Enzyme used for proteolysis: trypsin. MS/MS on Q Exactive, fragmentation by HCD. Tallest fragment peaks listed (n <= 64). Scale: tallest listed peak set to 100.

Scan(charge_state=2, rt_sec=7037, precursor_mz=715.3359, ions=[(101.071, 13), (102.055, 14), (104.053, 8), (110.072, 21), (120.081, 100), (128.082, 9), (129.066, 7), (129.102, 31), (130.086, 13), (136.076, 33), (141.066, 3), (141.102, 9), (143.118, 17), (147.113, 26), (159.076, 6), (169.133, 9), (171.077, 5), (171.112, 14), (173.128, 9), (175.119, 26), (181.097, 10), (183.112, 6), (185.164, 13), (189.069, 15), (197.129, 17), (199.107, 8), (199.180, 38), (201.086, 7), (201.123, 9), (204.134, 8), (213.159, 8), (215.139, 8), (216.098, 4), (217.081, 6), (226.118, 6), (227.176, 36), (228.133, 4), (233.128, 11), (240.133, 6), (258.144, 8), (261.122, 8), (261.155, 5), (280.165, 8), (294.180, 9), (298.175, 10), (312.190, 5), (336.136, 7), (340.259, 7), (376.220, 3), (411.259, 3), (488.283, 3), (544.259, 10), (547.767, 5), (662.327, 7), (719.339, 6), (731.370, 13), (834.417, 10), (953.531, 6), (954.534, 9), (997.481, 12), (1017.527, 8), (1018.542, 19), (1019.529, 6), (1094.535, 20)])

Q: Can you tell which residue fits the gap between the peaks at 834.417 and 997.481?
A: The spacing of 163.064 matches tyrosine (Y), whose residue mass is 163.063.

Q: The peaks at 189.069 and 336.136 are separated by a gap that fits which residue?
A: The difference is 147.067, which corresponds to phenylalanine (F), residue mass 147.068.

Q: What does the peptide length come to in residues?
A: Residue count: 12.

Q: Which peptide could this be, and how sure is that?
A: MGFPYEDLTTQK
Probability: 99%

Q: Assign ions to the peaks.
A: [(101.071, "immonium Q"), (102.055, "immonium E"), (104.053, "immonium M"), (120.081, "immonium F"), (129.102, "y1-H2O"), (130.086, "y1-NH3"), (136.076, "immonium Y"), (147.113, "y1"), (189.069, "b2"), (258.144, "y2-NH3"), (336.136, "b3"), (376.220, "y3"), (547.767, "y9 2+"), (834.417, "y7"), (997.481, "y8"), (1094.535, "y9")]
Probably co-isolated: VPTLPVVSM(ox)NIGGK [z=2] - b2 197.129, y2 204.134, y3 261.155, b3 298.175, b4 411.259, y5 488.283